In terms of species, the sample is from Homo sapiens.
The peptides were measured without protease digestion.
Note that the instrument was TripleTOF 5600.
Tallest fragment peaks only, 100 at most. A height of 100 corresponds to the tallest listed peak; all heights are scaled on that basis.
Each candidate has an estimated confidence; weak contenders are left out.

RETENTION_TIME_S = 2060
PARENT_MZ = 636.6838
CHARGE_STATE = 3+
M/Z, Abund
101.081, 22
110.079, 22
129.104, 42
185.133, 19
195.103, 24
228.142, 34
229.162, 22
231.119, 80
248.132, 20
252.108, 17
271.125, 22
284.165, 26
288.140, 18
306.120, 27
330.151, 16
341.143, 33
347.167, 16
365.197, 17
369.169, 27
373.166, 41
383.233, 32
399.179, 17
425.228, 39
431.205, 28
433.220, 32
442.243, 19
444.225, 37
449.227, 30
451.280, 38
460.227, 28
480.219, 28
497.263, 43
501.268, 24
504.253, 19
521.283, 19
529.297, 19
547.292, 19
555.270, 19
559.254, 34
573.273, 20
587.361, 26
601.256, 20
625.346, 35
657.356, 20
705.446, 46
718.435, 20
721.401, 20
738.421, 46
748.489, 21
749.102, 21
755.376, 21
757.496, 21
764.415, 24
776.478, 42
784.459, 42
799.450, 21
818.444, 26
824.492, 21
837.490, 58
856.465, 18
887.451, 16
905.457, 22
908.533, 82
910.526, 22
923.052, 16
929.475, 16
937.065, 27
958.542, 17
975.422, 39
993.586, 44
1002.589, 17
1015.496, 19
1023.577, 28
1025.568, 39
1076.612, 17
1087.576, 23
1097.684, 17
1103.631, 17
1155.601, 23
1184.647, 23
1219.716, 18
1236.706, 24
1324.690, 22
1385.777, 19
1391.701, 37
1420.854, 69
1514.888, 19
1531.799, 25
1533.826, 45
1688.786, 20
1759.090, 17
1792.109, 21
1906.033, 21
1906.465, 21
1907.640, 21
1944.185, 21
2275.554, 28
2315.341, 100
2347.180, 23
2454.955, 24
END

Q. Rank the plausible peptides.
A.
1. DPQFALTNIAVLKHNLN (prob. 99%)

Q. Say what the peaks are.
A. 341.143 -> b3 | 365.197 -> internal-HNL | 444.225 -> internal-PQFA | 480.219 -> y4-17 | 497.263 -> y4 | 559.254 -> b5 | 625.346 -> y5 | 721.401 -> y6-17 | 738.421 -> y6 | 755.376 -> b7-18 | 784.459 -> y14^2 | 837.490 -> y7 | 887.451 -> b8 | 908.533 -> y8 | 1219.716 -> y11-17 | 1236.706 -> y11 | 1420.854 -> y13 | 1531.799 -> b14-17